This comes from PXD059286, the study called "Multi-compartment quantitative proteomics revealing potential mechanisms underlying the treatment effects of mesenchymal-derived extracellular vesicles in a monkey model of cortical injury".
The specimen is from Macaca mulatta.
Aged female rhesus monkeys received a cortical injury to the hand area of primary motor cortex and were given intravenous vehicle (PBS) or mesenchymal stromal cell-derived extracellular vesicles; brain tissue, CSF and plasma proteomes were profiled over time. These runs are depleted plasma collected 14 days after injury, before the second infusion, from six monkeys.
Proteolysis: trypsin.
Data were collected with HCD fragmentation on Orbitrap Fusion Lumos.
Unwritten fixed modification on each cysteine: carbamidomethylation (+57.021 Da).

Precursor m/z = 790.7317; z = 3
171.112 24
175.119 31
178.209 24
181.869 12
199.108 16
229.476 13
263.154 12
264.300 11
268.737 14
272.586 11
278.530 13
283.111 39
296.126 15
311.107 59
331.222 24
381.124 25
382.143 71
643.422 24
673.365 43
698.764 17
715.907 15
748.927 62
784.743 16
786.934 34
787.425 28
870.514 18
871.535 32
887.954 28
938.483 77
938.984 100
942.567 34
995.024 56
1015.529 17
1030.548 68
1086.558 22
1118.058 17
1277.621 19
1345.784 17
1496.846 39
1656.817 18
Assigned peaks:
175.12: y1+
283.11: a2+
311.11: b2+
331.22: y2+
382.14: b3+
673.37: y12++
786.93: y14++
887.95: y16++
938.48: y17++
938.98: y17++ M+1
995.02: y18++
1030.55: y19++
Likeliest peptide: M[Oxidation]YALTSDVQPPLLSTFSGDRR, 90%
Modifications: oxidation on M1; Formula: C103H164N28O34S; Bond coverage: 8 of 20; Taxon: Macaca mulatta; Residues the ladder does not order: M1-Y2, S6-D7, V8-Q9, P10-D19